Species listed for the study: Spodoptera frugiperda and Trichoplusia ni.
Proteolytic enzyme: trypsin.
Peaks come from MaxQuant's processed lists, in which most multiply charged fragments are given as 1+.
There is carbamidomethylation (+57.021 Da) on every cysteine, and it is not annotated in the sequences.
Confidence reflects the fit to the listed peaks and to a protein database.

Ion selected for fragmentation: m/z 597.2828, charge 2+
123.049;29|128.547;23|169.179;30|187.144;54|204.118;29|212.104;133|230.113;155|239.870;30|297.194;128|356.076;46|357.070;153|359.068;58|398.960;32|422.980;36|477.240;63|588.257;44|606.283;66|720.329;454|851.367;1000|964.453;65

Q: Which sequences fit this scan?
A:
1) GATIMNEQSSR (prob. 99%)

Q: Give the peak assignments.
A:
y4	477.240
y5	606.283
y6	720.329
y7	851.367
y8	964.453
b3	230.113
b3-H2O	212.104

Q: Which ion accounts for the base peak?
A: m/z 851.367 = y7; the last 7 residues (MNEQSSR), charge 1+.